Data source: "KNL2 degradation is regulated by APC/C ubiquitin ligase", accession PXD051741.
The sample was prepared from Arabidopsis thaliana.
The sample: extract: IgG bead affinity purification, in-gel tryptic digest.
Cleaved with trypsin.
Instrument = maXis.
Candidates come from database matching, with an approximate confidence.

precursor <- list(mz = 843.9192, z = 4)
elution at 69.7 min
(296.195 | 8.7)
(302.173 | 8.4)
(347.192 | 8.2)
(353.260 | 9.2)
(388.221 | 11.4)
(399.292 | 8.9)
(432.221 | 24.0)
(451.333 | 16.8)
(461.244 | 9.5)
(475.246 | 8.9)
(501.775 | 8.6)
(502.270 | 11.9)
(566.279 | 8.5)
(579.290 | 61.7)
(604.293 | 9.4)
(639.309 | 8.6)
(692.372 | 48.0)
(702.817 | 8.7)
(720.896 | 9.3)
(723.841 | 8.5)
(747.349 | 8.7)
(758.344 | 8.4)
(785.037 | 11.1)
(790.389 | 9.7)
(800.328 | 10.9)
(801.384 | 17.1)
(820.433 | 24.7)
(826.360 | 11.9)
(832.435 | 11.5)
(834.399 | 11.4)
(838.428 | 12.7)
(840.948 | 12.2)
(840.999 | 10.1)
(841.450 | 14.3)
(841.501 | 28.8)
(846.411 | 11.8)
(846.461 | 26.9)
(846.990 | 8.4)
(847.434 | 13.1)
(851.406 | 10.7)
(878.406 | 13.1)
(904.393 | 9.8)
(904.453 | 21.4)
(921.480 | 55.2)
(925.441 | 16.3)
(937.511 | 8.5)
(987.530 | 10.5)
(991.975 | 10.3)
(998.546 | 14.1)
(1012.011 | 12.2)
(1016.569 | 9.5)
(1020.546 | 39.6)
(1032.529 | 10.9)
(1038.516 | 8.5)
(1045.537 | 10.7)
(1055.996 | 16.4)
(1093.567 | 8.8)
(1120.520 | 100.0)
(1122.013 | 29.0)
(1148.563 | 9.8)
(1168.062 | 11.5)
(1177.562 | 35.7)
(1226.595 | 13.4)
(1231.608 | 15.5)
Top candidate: ETLC(cam)HGIGYLHEGLSSLDQEIVTQLFEAGR (confidence 0.90)
Modified residues: carbamidomethylation on C4; Chemical formula: C147H230N40O49S; Error: +0.6 ppm; Intensity explained: 47%; Bond coverage: 10 of 29; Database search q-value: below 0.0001
Marked peaks: 432.221 y4, 579.290 y5, 692.372 y6, 820.433 y7, 921.480 y8, 461.244 y8++, 1020.546 y9, 834.399 b15++, 991.975 b18++, 1055.996 b19++, 1120.520 b20++, 747.349 b20+++, 785.037 b21+++, 1226.595 b22++, 904.453 y8-NH3, 501.775 y9-H2O++, 502.270 y9-NH3++, 925.441 b17-H2O++, 1168.062 b21-H2O++